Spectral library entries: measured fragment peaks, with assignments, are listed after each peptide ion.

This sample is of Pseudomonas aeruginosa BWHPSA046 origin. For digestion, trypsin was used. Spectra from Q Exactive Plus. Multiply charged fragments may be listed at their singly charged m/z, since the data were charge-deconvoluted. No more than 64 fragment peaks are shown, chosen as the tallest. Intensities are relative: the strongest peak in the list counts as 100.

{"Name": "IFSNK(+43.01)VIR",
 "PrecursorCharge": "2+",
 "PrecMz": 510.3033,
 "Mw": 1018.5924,
 "peaks": [[72.081,18,"immonium V"],[74.061,1],[84.045,2],[84.081,4],[86.097,100,"immonium L/I"],[87.056,2,"immonium N"],[101.072,2],[102.055,2],[110.072,4],[120.081,31,"immonium F"],[127.087,4],[129.102,3],[130.065,2],[130.086,2],[136.075,8],[143.117,2],[147.113,2],[158.092,2,"y1-17"],[175.119,11,"y1"],[183.113,2],[185.164,2],[201.123,3],[229.117,5],[233.165,35,"a2"],[246.155,2],[261.159,8,"b2"],[274.188,4],[288.203,3,"y2"],[328.184,2],[373.174,2],[387.270,3,"y3"],[390.199,2],[403.229,2],[529.237,7],[558.368,2,"y4"],[560.278,10],[576.302,3],[577.301,7],[588.309,4],[629.407,2],[630.389,2],[642.325,5],[655.384,2,"y5-17"],[672.415,4,"y5"],[685.357,2],[689.380,2],[690.385,4],[713.354,5],[716.441,23],[735.374,2],[740.434,3],[742.419,12,"y6-17"],[745.416,5],[759.446,51,"y6"],[789.450,3],[792.396,17],[816.450,2],[863.508,18],[888.495,2,"y7-18"],[889.487,4,"y7-17"],[904.477,3],[906.513,18,"y7"],[958.575,4],[976.592,5]]}
Confidence in the match: fairly high, 90%

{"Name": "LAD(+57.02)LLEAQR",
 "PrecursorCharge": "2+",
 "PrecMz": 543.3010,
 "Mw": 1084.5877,
 "peaks": [[84.045,8,"immonium E-18"],[84.081,8],[86.097,100,"immonium L/I"],[101.071,12,"immonium Q"],[102.055,7,"immonium E"],[110.072,7],[120.081,11],[127.087,7],[128.107,3],[129.102,11],[136.076,9],[141.066,6],[143.118,23],[145.061,14],[157.134,29,"a2"],[158.093,5,"y1-17"],[159.077,5],[159.092,6],[175.119,19,"y1"],[183.150,4],[185.129,17,"b2"],[203.067,4],[215.140,3],[216.097,10,"internal AD(+57.02)-28"],[225.123,3],[242.150,3],[244.092,18,"internal AD(+57.02)"],[258.145,15,"internal D(+57.02)L-28"],[272.172,36],[286.139,10,"internal D(+57.02)L"],[298.141,7],[300.154,5],[329.193,17],[357.177,48,"b3"],[372.152,3],[374.215,16,"y3"],[414.180,4],[430.231,5],[442.262,4],[470.261,3,"b4"],[485.235,5],[503.257,34,"y4"],[531.286,7],[559.274,6],[571.321,3],[599.328,4],[616.341,53,"y5"],[628.339,15],[672.358,4],[673.385,5],[675.342,7],[729.426,28,"y6"],[758.412,5],[769.409,59],[788.428,13],[830.368,5],[843.465,5],[845.449,5],[871.445,4],[901.472,54,"y7"],[917.463,8],[972.511,19,"y8"],[1068.525,12],[1083.552,6]]}
Confidence in the match: fairly high, 90%

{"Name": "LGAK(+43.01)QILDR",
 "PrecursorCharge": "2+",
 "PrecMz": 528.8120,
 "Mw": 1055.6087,
 "peaks": [[74.061,2],[84.045,5,"immonium Q-17"],[84.081,17],[86.097,73,"immonium L/I"],[101.072,8,"immonium Q"],[102.056,6],[110.072,3],[115.087,3],[120.081,7],[127.087,14],[129.066,3,"internal GA"],[129.102,23],[130.087,2],[133.061,5],[136.076,10],[141.103,3],[143.118,4,"a2"],[147.113,3],[157.134,3],[159.076,3],[169.098,5],[171.113,19,"b2"],[175.119,24,"y1"],[183.150,4],[197.129,3],[200.139,6],[201.123,2],[242.149,9,"b3"],[255.145,2],[257.162,2],[259.177,3],[272.171,3],[283.140,5],[290.145,9,"y2"],[300.194,2],[403.231,21,"y3"],[422.257,7],[434.243,4],[484.798,2],[516.316,28,"y4"],[524.282,2,"b5-17"],[546.302,2],[573.291,2],[626.359,2,"y5-18"],[627.350,9,"y5-17"],[644.373,45,"y5"],[772.462,5],[772.469,5],[774.398,5],[798.449,6,"y6-17"],[799.435,3],[815.473,4,"y6"],[843.506,3],[845.434,10],[869.482,4,"y7-17"],[886.506,2,"y7"],[900.526,32],[926.503,19,"y8-17"],[942.492,20],[943.524,8,"y8"],[992.529,3],[995.589,13],[1013.611,100],[1056.612,4,"p"]]}
Confidence in the match: fairly high, 90%

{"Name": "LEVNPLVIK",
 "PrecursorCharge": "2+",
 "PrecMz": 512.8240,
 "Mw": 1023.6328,
 "peaks": [[71.069,2],[72.081,30,"immonium V"],[84.045,9,"immonium E-18"],[84.082,11,"immonium K-17"],[86.097,100,"immonium L/I"],[90.056,2],[95.614,2],[101.072,4],[102.055,10,"immonium E"],[102.672,2],[108.155,2],[109.237,2],[110.071,9],[120.081,30],[127.087,11],[129.102,8,"y1-18"],[130.066,5],[130.086,4,"y1-17"],[136.075,31],[143.118,6],[147.113,7,"y1"],[158.092,4],[175.119,9],[181.098,3],[183.151,4],[185.165,3],[214.118,6,"internal VN"],[215.139,54,"a2"],[243.133,37,"b2"],[260.198,4,"y2"],[263.139,23],[264.142,33],[310.212,5,"internal PLV"],[311.174,3],[325.187,8,"internal NPL"],[359.264,3,"y3"],[423.298,3,"internal PLVI"],[424.254,10,"internal VNPL"],[523.323,8],[537.738,2],[548.322,3],[569.401,26,"y5"],[651.308,3],[683.442,12,"y6"],[694.348,4],[762.590,4],[782.513,39,"y7"],[911.550,13,"y8"],[1233.616,13]]}
Confidence in the match: high, 99%